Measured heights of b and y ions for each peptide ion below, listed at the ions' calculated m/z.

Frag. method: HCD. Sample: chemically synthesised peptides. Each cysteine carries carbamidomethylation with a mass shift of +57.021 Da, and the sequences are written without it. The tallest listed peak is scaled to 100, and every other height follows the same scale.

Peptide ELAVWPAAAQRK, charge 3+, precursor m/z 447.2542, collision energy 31
(147.113 3) <y1+>
(216.140 3) <y3++>
(243.134 6) <b2+>
(287.177 2) <y5++>
(314.171 2) <b3+>
(322.696 4) <y6++>
(371.222 100) <y7++>
(431.272 3) <y3+>
(464.262 50) <y8++>
(502.310 8) <y4+>
(513.796 4) <y9++>
(549.314 6) <y10++>
(573.347 20) <y5+>
(644.384 19) <y6+>
(741.437 50) <y7+>
(927.516 2) <y8+>

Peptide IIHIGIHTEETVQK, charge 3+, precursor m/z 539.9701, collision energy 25
(147.113 7) <y1+>
(227.175 13) <b2+>
(275.171 3) <y2+>
(364.234 15) <b3+>
(392.745 9) <b7++>
(417.714 5) <y7++>
(443.269 5) <b8++>
(475.287 2) <y4+>
(477.318 2) <b4+>
(486.243 7) <y8++>
(507.790 1) <b9++>
(542.785 1) <y9++>
(571.296 14) <y10++>
(572.311 3) <b10++>
(604.330 3) <y5+>
(622.835 8) <b11++>
(627.838 31) <y11++>
(647.424 2) <b6+>
(672.370 1) <b12++>
(696.367 100) <y12++>
(733.373 3) <y6+>
(736.399 3) <b13++>
(752.910 10) <y13++>
(834.420 9) <y7+>
(971.479 2) <y8+>
(1141.585 5) <y10+>

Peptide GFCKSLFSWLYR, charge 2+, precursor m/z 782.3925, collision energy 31
(175.119 9) <y1+>
(205.097 6) <b2+>
(338.182 6) <y2+>
(365.128 20) <b3+>
(451.266 6) <y3+>
(493.223 2) <b4+>
(580.255 8) <b5+>
(600.332 8) <y9++>
(637.346 8) <y4+>
(680.348 19) <y10++>
(693.339 5) <b6+>
(724.378 23) <y5+>
(840.407 1) <b7+>
(871.446 43) <y6+>
(984.530 34) <y7+>
(1071.562 100) <y8+>
(1199.657 27) <y9+>
(1359.688 7) <y10+>

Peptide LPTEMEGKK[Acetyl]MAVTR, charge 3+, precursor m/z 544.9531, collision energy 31
(175.119 6) <y1+>
(211.144 8) <b2+>
(276.167 5) <y2+>
(374.213 5) <y6++>
(375.235 7) <y3+>
(438.260 3) <y7++>
(441.234 1) <b4+>
(446.272 21) <y4+>
(466.771 18) <y8++>
(528.773 2) <b9++>
(531.292 8) <y9++>
(577.313 31) <y5+>
(596.812 32) <y10++>
(661.334 35) <y11++>
(711.858 100) <y12++>
(747.418 21) <y6+>
(760.384 65) <y13++>
(875.513 3) <y7+>
(932.535 15) <y8+>
(1061.577 6) <y9+>
(1192.618 6) <y10+>

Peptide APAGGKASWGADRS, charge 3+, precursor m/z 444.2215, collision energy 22
(169.097 15) <b2+>
(240.134 4) <b3+>
(413.714 2) <b9++>
(505.237 11) <y5+>
(517.754 2) <y10++>
(546.265 26) <y11++>
(581.784 100) <y12++>
(630.310 17) <y13++>

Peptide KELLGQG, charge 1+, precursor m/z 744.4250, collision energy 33
(204.098 20) <y2+>
(258.145 38) <b2+>
(261.119 33) <y3+>
(371.229 98) <b3+>
(374.203 17) <y4+>
(484.313 100) <b4+>
(487.287 25) <y5+>
(541.334 36) <b5+>
(669.393 44) <b6+>

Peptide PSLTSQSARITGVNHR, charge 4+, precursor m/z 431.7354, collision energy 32
(156.593 5) <y2++>
(175.119 29) <y1+>
(185.092 21) <b2+>
(213.614 5) <y3++>
(266.152 1) <y7+++>
(298.176 6) <b3+>
(312.178 12) <y2+>
(342.183 1) <y6++>
(370.876 1) <y10+++>
(399.224 7) <b4+>
(426.221 37) <y3+>
(442.573 2) <y12+++>
(464.746 8) <b9++>
(476.255 3) <y13+++>
(476.775 3) <y8++>
(486.256 4) <b5+>
(512.294 15) <y9++>
(517.274 1) <b15+++>
(521.288 2) <b10++>
(525.289 5) <y4+>
(555.810 64) <y10++>
(571.812 2) <b11++>
(582.311 12) <y5+>
(600.323 5) <b12++>
(614.314 2) <b6+>
(619.839 32) <y11++>
(663.355 69) <y12++>
(683.358 10) <y6+>
(706.878 2) <b14++>
(713.879 100) <y13++>
(770.421 2) <y14++>
(796.442 3) <y7+>

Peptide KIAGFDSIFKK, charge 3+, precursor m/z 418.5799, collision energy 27
(147.113 13) <y1+>
(211.642 6) <y3++>
(242.186 5) <b2+>
(268.184 9) <y4++>
(275.208 17) <y2+>
(311.700 40) <y5++>
(313.223 4) <b3+>
(316.674 3) <b6++>
(360.190 4) <b7++>
(369.213 14) <y6++>
(370.245 18) <b4+>
(422.276 100) <y3+>
(442.747 12) <y7++>
(471.258 24) <y8++>
(506.777 82) <y9++>
(517.313 24) <b5+>
(535.360 27) <y4+>
(554.313 5) <b10++>
(563.319 39) <y10++>
(622.392 39) <y5+>
(632.340 33) <b6+>
(719.372 29) <b7+>
(737.419 22) <y6+>
(832.456 3) <b8+>
(884.488 5) <y7+>
(941.509 14) <y8+>
(979.525 2) <b9+>
(1012.546 8) <y9+>

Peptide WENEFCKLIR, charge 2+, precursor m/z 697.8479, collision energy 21
(175.119 29) <y1+>
(288.203 11) <y2+>
(316.129 28) <b2+>
(401.287 11) <y3+>
(430.172 8) <b3+>
(529.382 7) <y4+>
(540.287 100) <y8++>
(559.215 14) <b4+>
(604.808 29) <y9++>
(706.283 5) <b5+>
(836.481 28) <y6+>
(965.524 8) <y7+>
(1079.567 44) <y8+>
(1107.493 10) <b8+>
(1208.609 8) <y9+>
(1220.577 15) <b9+>

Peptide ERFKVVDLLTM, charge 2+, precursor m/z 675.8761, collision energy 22
(150.058 4) <y1+>
(251.106 51) <y2+>
(286.151 5) <b2+>
(364.190 7) <y3+>
(477.274 10) <y4+>
(494.285 25) <b8++>
(550.827 93) <b9++>
(601.351 100) <b10++>
(611.355 15) <y10++>
(660.383 10) <b5+>
(759.451 15) <b6+>
(874.478 19) <b7+>
(987.562 17) <b8+>
(1100.646 37) <b9+>

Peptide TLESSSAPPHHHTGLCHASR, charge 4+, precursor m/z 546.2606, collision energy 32
(175.119 3) <y1+>
(215.139 41) <b2+>
(333.188 2) <y3+>
(344.182 5) <b3+>
(438.207 6) <y11+++>
(451.219 6) <y8++>
(470.247 7) <y4+>
(470.558 7) <y12+++>
(502.909 58) <y13+++>
(519.749 8) <y9++>
(526.588 9) <y14+++>
(555.599 3) <y15+++>
(584.610 7) <y16+++>
(588.278 10) <y10++>
(613.620 17) <y17+++>
(630.278 8) <y5+>
(656.634 5) <y18+++>
(656.807 13) <y11++>
(705.334 22) <y12++>
(753.860 100) <y13++>
(789.379 13) <y14++>
(800.383 5) <y7+>
(832.895 18) <y15++>
(876.411 16) <y16++>
(901.431 7) <y8+>
(919.927 3) <y17++>
(1038.490 6) <y9+>

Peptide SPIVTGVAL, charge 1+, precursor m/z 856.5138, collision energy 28
(185.092 7) <b2+>
(203.139 6) <y2+>
(298.176 60) <b3+>
(302.207 2) <y3+>
(397.245 62) <b4+>
(460.277 20) <y5+>
(498.292 36) <b5+>
(555.314 61) <b6+>
(559.345 12) <y6+>
(654.382 100) <b7+>
(725.419 46) <b8+>
(769.482 1) <y8+>

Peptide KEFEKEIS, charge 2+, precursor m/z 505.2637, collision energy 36
(106.050 25) <y1+>
(219.134 37) <y2+>
(258.145 42) <b2+>
(396.200 33) <b6++>
(405.213 33) <b3+>
(452.742 21) <b7++>
(476.271 29) <y4+>
(534.256 100) <b4+>
(662.351 37) <b5+>
(752.383 17) <y6+>
(791.393 50) <b6+>
(881.425 8) <y7+>

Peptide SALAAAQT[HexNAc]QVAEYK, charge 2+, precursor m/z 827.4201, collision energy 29
(147.113 27) <y1+>
(159.076 14) <b2+>
(272.160 100) <b3+>
(310.176 78) <y2+>
(343.198 65) <b4+>
(414.235 74) <b5+>
(439.219 35) <y3+>
(485.272 35) <b6+>
(510.256 50) <y4+>
(609.324 40) <y5+>
(613.330 14) <b7+>
(737.383 35) <y6+>
(1240.606 24) <y9+>
(1311.643 22) <y10+>